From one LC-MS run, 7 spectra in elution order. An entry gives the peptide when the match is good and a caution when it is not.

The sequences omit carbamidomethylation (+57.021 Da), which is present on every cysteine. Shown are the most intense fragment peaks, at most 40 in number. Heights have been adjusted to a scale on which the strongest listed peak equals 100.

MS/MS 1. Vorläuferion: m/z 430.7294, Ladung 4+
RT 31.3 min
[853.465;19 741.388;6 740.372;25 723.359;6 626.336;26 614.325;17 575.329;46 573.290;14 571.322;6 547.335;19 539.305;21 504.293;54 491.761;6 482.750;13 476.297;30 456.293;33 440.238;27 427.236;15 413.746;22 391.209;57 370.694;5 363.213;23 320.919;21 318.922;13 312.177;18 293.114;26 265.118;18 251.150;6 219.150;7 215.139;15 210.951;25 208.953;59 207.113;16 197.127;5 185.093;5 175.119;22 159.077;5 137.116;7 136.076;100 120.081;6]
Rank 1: RAYIAYELNSVQHR 0.99
Theoretical neutral mass: 1718.8853 Da
Error: +1.9 ppm
Explained intensity: 65%
Order not shown by the fragments: R1-Y3
Fragment assignments: 175.119 [y1 +R], 312.177 [y2 +H], 440.238 [y3 +Q], 539.305 [y4 +V], 626.336 [y5 +S], 370.694 [y6²⁺ +N], 853.465 [y7 +L], 427.236 [y7²⁺], 491.761 [y8²⁺ +E], 573.290 [y9²⁺ +Y], 391.209 [b3 +RAY], 504.293 [b4 +I], 575.329 [b5 +A], 723.359 [y6-NH3], 482.750 [y8-H2O²⁺], 363.213 [a3], 476.297 [a4], 547.335 [a5], 265.118 [internal YE-CO], 293.114 [internal YE], 136.076 [imm(Y)]

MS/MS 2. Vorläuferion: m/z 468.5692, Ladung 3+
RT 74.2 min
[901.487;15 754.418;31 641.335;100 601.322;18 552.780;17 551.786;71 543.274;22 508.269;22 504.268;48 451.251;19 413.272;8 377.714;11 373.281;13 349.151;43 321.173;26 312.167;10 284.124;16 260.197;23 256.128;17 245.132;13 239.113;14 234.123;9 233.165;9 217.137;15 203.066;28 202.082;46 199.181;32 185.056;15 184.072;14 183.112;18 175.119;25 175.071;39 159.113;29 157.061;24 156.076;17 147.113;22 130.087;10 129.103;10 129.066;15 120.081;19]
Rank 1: N[+0.9840]SVSNFLHSLER 0.99
Theoretical neutral mass: 1402.6841 Da
Error: +1.2 ppm
Explained intensity: 62%
Order not shown by the fragments: N1-S2, H8-E11
Fragment assignments: 175.119 [y1 +R], 641.335 [y5], 321.173 [y5²⁺], 754.418 [y6 +L], 377.714 [y6²⁺], 901.487 [y7 +F], 451.251 [y7²⁺], 508.269 [y8²⁺ +N], 551.786 [y9²⁺ +S], 601.322 [y10²⁺ +V], 203.066 [b2 +N[+0.9840]S], 312.167 [y5-H2O²⁺], 543.274 [y9-NH3²⁺], 185.056 [b2-H2O], 284.124 [b3-H2O], 175.071 [a2], 184.072 [internal SN-H2O], 202.082 [internal SN], 349.151 [internal SNF], 120.081 [imm(F)]

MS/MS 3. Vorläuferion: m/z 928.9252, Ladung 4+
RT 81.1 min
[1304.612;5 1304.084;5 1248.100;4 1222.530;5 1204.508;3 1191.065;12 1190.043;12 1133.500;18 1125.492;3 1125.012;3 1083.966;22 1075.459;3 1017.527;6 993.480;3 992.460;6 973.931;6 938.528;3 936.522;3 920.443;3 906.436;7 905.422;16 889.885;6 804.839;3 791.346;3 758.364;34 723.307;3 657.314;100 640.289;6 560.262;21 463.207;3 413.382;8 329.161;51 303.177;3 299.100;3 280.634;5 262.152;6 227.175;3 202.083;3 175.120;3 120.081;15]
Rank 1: MSFSSNLN[+0.9840]HYGMTHVASVSDVLLDNSFTPPCQR 0.45; MSFSSN[+0.9840]LNHYGMTHVASVSDVLLDNSFTPPCQR 0.45
Fragment assignments for the first candidate: 175.120 [y1 +R], 303.177 [y2 +Q], 463.207 [y3 +C], 560.262 [y4 +P], 280.634 [y4²⁺], 657.314 [y5 +P], 329.161 [y5²⁺], 758.364 [y6 +T], 905.422 [y7 +F], 992.460 [y8 +S], 804.839 [b14²⁺], 889.885 [b16²⁺ +VA], 1083.966 [b20²⁺], 1133.500 [b21²⁺ +V], 1190.043 [b22²⁺ +L], 1304.084 [b24²⁺ +LD], 640.289 [y5-NH3], 1204.508 [y10-NH3], 973.931 [b18-H2O²⁺], 1075.459 [b20-NH3²⁺], 202.083 [internal SN], 227.175 [internal LL], 120.081 [imm(F)]

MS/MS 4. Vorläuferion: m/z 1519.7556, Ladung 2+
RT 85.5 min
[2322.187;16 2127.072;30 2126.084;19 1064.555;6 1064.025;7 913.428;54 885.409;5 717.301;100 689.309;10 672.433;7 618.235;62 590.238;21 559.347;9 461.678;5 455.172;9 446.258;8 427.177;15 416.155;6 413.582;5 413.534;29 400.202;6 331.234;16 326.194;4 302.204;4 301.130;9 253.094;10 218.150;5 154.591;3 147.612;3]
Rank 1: MADHYVPVPGGPNNNNYANVELILDIAK 0.90
Theoretical neutral mass: 3037.4968 Da
Error: -0.0 ppm
Explained intensity: 84%
Order not shown by the fragments: M1-H4, P7-V8, P9-L22, A27-K28
Fragment assignments: 218.150 [y2 +AK], 331.234 [y3 +I], 446.258 [y4 +D], 559.347 [y5 +L], 672.433 [y6 +I], 2126.084 [y20], 2322.187 [y22 +PV], 455.172 [b4], 618.235 [b5 +Y], 717.301 [b6 +V], 913.428 [b8 +PV], 427.177 [a4], 590.238 [a5], 689.309 [a6], 253.094 [internal DH], 301.130 [internal HY], 416.155 [internal DHY], 2127.072 [y20+i]

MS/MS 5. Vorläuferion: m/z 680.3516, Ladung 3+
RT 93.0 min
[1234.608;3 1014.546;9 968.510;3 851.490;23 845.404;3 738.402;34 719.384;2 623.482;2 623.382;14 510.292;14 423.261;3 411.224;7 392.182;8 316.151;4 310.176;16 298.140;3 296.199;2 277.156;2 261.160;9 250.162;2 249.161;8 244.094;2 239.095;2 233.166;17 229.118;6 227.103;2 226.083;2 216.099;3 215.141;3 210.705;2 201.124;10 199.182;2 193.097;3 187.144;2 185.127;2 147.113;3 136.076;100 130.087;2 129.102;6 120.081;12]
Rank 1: LFITNESGYYLDISLYK 0.50; LFLTNESGYYLDISLYK 0.50
Fragment assignments for the first candidate: 147.113 [y1 +K], 310.176 [y2 +Y], 423.261 [y3 +L], 510.292 [y4 +S], 623.382 [y5 +I], 738.402 [y6 +D], 851.490 [y7 +L], 1014.546 [y8 +Y], 261.160 [b2 +LF], 129.102 [y1-H2O], 130.087 [y1-NH3], 845.404 [b8-NH3], 233.166 [a2], 187.144 [internal IT-CO], 201.124 [internal IS], 215.141 [internal IT], 216.099 [internal TN], 226.083 [internal NE-H2O], 229.118 [internal LD], 244.094 [internal NE], 249.161 [internal YL-CO], 277.156 [internal YL], 298.140 [internal DIS-H2O], 316.151 [internal DIS], 392.182 [internal YLD], 120.081 [imm(F)], 136.076 [imm(Y)]

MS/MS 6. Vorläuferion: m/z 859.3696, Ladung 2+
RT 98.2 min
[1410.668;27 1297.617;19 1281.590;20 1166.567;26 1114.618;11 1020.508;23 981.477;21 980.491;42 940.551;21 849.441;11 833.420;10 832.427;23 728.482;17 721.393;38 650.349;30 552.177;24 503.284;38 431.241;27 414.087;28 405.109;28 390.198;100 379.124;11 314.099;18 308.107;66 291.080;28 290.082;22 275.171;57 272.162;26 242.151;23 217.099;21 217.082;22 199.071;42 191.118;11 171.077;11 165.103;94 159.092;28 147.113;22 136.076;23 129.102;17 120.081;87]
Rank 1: FCEDWMQAFLN[+0.9840]GAK 0.99
Theoretical neutral mass: 1716.7276 Da
Error: -1.7 ppm
Explained intensity: 56%
Order not shown by the fragments: F1-C2, G12-A13
Fragment assignments: 147.113 [y1 +K], 275.171 [y3 +GA], 390.198 [y4 +N[+0.9840]], 503.284 [y5 +L], 650.349 [y6 +F], 721.393 [y7 +A], 849.441 [y8 +Q], 980.491 [y9 +M], 1166.567 [y10 +W], 1281.590 [y11 +D], 308.107 [b2 +FC], 552.177 [b4 +ED], 129.102 [y1-H2O], 832.427 [y8-NH3], 290.082 [internal CE], 405.109 [internal CED], 120.081 [imm(F)], 159.092 [imm(W)]

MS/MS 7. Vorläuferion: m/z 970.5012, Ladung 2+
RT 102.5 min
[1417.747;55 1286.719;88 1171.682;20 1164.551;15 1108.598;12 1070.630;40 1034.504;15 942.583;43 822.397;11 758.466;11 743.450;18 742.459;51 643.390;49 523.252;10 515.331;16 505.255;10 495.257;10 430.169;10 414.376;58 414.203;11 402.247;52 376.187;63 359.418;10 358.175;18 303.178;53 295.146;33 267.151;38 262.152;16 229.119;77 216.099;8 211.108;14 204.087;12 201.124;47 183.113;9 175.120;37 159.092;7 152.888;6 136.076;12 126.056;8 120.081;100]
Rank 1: EVFFMN[+0.9840]TQSIVQLVQR 0.99
Theoretical neutral mass: 1938.9873 Da
Error: +0.3 ppm
Explained intensity: 78%
Order not shown by the fragments: E1-V2, S9-I10
Fragment assignments: 175.120 [y1 +R], 303.178 [y2 +Q], 402.247 [y3 +V], 515.331 [y4 +L], 643.390 [y5 +Q], 742.459 [y6 +V], 942.583 [y8 +SI], 1070.630 [y9 +Q], 1171.682 [y10 +T], 1286.719 [y11 +N[+0.9840]], 1417.747 [y12 +M], 229.119 [b2 +EV], 376.187 [b3 +F], 523.252 [b4 +F], 211.108 [b2-H2O], 358.175 [b3-H2O], 201.124 [a2], 216.099 [internal QS], 267.151 [internal FF-CO], 295.146 [internal FF], 120.081 [imm(F)]

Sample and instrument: Biological source: Homo sapiens. The study profiles proteins AMPylated by the human Fic enzyme HYPE in mammalian cell lysate using chemoproteomic ATP analogue probes and quantitative mass spectrometry. Runs compare lysates treated with different enzyme forms, probe against natural ATP, and titration series of ATP competitor and dilution. Sample conditions: method: LC-MS/MS Q Exactive. Digestion was done with trypsin. Fragment ions were generated by HCD.